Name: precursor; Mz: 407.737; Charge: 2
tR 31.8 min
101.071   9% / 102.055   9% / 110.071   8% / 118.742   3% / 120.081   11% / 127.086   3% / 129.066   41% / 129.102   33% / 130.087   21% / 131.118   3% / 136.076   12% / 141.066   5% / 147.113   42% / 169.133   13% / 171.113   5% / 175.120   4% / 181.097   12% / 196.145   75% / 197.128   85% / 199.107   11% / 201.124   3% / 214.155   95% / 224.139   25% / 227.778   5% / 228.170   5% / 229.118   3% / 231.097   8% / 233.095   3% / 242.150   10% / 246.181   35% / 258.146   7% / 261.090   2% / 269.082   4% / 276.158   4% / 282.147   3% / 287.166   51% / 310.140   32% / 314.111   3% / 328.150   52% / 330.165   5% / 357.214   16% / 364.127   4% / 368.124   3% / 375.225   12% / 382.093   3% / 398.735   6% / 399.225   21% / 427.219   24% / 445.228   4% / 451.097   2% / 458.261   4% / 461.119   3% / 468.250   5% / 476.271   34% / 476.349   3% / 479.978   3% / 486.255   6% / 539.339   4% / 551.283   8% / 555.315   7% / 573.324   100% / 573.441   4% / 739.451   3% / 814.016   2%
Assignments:
147.113,y1
246.181,y2
375.225,y3
476.271,y4
573.324,y5
287.166,y5^2+
242.150,b2
129.102,y1-18
130.087,y1-17
228.170,y2-18
357.214,y3-18
458.261,y4-18
555.315,y5-18
224.139,b2-18
551.283,b5-18
101.071,a1
214.155,a2
398.735,precursor-18^2+
399.225,precursor-17^2+
171.113,internal PT-28
181.097,internal PT-18
199.107,internal PT
201.124,internal EV-28
229.118,internal EV
231.097,internal TE
310.140,internal PTE-18
328.150,internal PTE
330.165,internal TEV
427.219,internal PTEV
102.055,E immonium
Leading candidate: QIPTEVK 99%
Bond coverage: 5 of 6
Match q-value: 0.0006
Residues the ladder does not order: Q1-I2

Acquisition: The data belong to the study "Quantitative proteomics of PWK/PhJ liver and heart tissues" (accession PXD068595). The sample was prepared from Mus musculus. The digest was prepared with trypsin. Peptides were fragmented with HCD and the spectra were recorded on Orbitrap Exploris 480.